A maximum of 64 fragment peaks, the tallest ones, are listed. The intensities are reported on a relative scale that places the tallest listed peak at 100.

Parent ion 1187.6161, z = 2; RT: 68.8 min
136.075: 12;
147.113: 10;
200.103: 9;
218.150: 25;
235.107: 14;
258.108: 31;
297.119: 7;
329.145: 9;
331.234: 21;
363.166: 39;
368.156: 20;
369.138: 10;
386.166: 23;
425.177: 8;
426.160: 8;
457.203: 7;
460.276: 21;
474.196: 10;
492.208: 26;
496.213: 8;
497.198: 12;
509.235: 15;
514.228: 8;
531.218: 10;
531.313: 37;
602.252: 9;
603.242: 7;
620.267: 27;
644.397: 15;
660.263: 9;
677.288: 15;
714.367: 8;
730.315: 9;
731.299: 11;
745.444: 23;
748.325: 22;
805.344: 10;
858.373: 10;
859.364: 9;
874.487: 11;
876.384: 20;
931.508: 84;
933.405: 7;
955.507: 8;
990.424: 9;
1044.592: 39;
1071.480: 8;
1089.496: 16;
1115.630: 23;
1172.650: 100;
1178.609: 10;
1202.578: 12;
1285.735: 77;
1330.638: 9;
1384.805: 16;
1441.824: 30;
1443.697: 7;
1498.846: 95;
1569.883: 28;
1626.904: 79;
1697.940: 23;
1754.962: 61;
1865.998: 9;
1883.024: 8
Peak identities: imm. Y (136.075), y1 (147.113), int AQ (200.103), y2 (218.150), b2 (235.107), int QE (258.108), int AQE (329.145), y3 (331.234), b3 (363.166), int QEQ-H2O (368.156), int QEQ (386.166), int AQEQ (457.203), y4 (460.276), b4-H2O (474.196), b4 (492.208), y5 (531.313), b5-H2O (602.252), b5-NH3 (603.242), b5 (620.267), y6 (644.397), b6-NH3 (660.263), b6 (677.288), b7-H2O (730.315), b7-NH3 (731.299), y7 (745.444), b7 (748.325), b8 (805.344), b9-H2O (858.373), b9-NH3 (859.364), y8 (874.487), b9 (876.384), y9 (931.508), b10 (933.405), b11 (990.424), y10 (1044.592), b12-H2O (1071.480), b12 (1089.496), y11 (1115.630), y12 (1172.650), prec-H2O++ (1178.609), b13 (1202.578), y13 (1285.735), b15 (1330.638), y14 (1384.805), y15 (1441.824), y16 (1498.846), y17 (1569.883), y18 (1626.904), y19 (1697.940), y20 (1754.962), y21-NH3 (1865.998), y21 (1883.024)
Call: YAQEQGAGAGGVLGAIGETIAEIAK
Match probability: 99%
Close rivals: none close
Mods: none | Molecular formula: C103H168N28O36 | Theoretical neutral mass: 2373.2176 Da | Error: +0.0 ppm | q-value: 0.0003

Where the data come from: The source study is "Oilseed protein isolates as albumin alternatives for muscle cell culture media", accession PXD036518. Sample conditions: organism: Brassica napus; material: rapeseed protein isolate; extract: alkaline extraction, acid precipitation, soluble at pH 7.2, ultrafiltration 3 kDa. The digestion used trypsin. The mass spectrometer used was Orbitrap Exploris 480, with HCD as the fragmentation method.